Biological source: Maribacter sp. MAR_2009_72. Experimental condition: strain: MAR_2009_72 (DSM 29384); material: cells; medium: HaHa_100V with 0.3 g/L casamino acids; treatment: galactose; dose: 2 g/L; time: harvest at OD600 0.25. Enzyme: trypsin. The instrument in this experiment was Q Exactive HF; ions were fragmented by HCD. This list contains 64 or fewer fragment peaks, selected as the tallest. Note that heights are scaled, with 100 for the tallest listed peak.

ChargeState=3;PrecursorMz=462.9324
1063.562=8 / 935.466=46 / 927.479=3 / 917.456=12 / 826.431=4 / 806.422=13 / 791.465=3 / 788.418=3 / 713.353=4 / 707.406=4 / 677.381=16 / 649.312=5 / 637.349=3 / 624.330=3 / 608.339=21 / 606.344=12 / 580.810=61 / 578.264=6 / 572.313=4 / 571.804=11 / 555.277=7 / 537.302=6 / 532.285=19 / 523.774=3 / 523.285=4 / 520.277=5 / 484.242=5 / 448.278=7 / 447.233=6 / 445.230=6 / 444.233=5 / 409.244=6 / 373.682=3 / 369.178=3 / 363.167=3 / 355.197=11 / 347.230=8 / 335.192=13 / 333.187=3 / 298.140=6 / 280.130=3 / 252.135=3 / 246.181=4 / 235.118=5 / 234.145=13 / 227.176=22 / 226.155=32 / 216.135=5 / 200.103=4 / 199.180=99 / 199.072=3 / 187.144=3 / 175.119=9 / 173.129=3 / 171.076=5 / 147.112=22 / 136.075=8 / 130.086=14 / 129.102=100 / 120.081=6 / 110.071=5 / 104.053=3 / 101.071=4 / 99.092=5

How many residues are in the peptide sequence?
Residues: 13.

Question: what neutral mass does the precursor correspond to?
First m/z − 1.00728, then × 3: 1385.775 Da.

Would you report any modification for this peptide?
None to report.

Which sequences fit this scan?
* LLPKEEAGTLTSK (prob. 99%)

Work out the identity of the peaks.
y1 at 147.11 | y2 at 234.15 | y3 at 335.19 | y4 at 448.28 | y6 at 606.34 | y7 at 677.38 | y8 at 806.42 | y9 at 935.47 | y10 at 1063.56 | y10 2+ at 532.29 | y11 2+ at 580.81 | y12 2+ at 637.35 | b2 at 227.18 | y1-H2O at 129.10 | y1-NH3 at 130.09 | y2-H2O at 216.14 | y8-H2O at 788.42 | y9-H2O at 917.46 | y10-NH3 2+ at 523.77 | y11-H2O 2+ at 571.80 | a2 at 199.18 | int. PK at 226.16 | int. PKE at 355.20 | int. PKEE at 484.24 | int. PKEEA at 555.28

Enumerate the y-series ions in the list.
y1, y2, y3, y4, y6, y7, y8, y9, y10, y11 and y12.

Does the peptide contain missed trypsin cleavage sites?
1, on the C-terminal side of K4.